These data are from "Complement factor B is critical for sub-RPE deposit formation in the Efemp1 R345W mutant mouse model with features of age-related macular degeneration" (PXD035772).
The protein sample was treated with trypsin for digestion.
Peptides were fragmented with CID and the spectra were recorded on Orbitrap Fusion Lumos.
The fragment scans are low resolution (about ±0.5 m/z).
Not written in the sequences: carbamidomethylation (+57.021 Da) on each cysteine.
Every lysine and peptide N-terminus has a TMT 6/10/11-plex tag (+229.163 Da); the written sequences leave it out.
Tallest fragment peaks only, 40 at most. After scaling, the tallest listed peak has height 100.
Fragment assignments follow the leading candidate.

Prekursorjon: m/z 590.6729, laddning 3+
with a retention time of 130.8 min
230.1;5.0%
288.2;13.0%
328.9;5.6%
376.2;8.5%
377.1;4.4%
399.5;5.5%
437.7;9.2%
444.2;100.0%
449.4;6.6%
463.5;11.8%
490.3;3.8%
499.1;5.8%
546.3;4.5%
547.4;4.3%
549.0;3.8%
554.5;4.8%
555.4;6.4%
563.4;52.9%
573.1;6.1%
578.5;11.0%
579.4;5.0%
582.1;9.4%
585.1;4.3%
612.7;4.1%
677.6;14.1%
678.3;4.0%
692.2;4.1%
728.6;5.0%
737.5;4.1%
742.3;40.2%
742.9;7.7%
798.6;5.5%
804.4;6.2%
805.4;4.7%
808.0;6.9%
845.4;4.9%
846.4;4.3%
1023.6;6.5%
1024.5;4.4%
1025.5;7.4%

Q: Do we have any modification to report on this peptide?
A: No.

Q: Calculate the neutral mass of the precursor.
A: The calculation (m/z − 1.00728) × 3 returns 1768.997 Da.

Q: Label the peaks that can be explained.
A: 288.2 -> y(2), 546.3 -> y(4), 845.4 -> y(7), 463.5 -> b(6)++, 499.1 -> b(7)++, 563.4 -> b(8)++, 677.6 -> b(10)++, 742.3 -> b(11)++, 798.6 -> b(12)++

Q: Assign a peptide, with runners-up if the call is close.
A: RANLLQAEVEELR
Confidence in the match: 0.99

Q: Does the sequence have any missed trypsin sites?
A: 1: after R1.